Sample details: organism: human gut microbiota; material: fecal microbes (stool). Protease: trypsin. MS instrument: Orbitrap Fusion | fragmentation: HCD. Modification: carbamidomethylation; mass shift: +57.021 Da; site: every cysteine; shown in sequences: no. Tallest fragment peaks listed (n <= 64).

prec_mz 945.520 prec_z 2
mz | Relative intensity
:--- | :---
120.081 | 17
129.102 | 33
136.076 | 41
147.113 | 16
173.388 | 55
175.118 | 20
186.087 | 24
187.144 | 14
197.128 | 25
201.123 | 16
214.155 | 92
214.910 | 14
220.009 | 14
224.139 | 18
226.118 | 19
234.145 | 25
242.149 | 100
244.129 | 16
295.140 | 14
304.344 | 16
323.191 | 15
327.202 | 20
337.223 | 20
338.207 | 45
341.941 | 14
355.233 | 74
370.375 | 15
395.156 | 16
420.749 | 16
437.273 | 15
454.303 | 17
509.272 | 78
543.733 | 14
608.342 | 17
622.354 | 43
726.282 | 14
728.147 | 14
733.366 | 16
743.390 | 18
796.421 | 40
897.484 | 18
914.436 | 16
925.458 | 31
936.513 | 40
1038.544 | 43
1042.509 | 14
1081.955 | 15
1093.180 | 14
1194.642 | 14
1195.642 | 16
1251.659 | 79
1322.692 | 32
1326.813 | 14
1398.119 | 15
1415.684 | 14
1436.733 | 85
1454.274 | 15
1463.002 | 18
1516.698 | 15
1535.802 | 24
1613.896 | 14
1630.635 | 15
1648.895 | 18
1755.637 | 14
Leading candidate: QILVNAGGVLESTVFQSK
Reliability: 50%
Close rivals: QLLVNAGGVLESTVFQSK (50%)
Leucine and isoleucine cannot be told apart here.
Matched peaks (top candidate):
147.113: y1
234.145: y2
509.272: y4
608.342: y5
796.421: y7
925.458: y8
1038.544: y9
1194.642: y11
1251.659: y12
1322.692: y13
1436.733: y14
1535.802: y15
1648.895: y16
242.149: b2
355.233: b3
454.303: b4
129.102: y1-H2O
224.139: b2-H2O
337.223: b3-H2O
338.207: b3-NH3
437.273: b4-NH3
622.354: b6-NH3
214.155: a2
936.513: p-H2O++
186.087: int. NA
201.123: int. TV
327.202: int. LVN
120.081: Imm-F
1195.642: y11 iso1